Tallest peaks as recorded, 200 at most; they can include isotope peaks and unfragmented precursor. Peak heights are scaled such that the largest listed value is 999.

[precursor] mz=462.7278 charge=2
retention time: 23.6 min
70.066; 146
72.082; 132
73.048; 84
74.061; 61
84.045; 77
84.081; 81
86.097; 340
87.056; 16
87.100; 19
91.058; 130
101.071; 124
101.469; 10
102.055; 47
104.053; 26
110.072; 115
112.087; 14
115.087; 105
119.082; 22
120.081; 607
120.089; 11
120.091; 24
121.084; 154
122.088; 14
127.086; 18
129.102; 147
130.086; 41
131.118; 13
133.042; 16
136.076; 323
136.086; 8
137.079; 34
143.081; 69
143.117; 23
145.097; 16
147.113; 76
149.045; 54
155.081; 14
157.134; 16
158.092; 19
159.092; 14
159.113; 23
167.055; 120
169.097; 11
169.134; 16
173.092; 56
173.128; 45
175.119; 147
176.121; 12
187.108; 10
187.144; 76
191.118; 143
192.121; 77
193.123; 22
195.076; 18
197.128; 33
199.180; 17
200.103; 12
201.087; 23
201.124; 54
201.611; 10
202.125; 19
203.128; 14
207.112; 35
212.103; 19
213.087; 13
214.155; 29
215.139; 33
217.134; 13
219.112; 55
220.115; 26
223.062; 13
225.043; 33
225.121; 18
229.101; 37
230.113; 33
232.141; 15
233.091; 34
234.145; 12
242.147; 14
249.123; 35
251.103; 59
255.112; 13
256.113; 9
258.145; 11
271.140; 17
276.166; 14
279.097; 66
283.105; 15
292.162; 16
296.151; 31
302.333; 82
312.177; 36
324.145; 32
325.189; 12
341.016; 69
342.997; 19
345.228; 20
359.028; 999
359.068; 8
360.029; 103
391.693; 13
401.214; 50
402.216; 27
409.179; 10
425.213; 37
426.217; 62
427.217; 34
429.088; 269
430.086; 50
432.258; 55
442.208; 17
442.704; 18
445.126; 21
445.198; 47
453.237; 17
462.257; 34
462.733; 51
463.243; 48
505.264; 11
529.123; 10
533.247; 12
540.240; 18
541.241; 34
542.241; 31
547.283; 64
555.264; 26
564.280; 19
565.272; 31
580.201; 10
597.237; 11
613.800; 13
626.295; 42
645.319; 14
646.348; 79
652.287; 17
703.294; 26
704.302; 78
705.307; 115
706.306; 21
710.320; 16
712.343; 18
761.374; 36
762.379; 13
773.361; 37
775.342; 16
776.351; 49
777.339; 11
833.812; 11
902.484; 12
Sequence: YDVDSLGR - 90%
Mods: none | Formula: C39H61N11O15 | Calculated monoisotopic mass: 923.4349 Da | Precursor mass error: +6.7 ppm | Intensity explained: 18% | Bond coverage: 7 of 7 | Organism: Giardia duodenalis | Residues whose order the peaks leave open: none
Interpreted peaks: y1+ (175.119); y2+ (232.141); y3+ (345.228); y4+ (432.258); y5+ (547.283); y6+ (646.348); y7+ (761.374); b2+ (279.097); y1-NH3+ (158.092); a2+ (251.103); imm V (72.082); imm L/I (86.097); imm R-NH3 (112.087); imm Y (136.076); imm L/I iso1 (87.100); imm Y iso1 (137.079); y1+ iso1 (176.121); y7+ iso1 (762.379)

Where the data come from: Organism: Giardia duodenalis assemblage B. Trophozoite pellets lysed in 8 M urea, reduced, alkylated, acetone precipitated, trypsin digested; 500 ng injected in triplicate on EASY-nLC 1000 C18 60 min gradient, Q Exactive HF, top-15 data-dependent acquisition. Conditions of this sample: strain: WBC6; material: trophozoites; genotype: wild type (untransfected); medium: modified TYI-S-33. Peptides were generated by digestion with trypsin. Spectra from Q Exactive HF, fragmentation method HCD.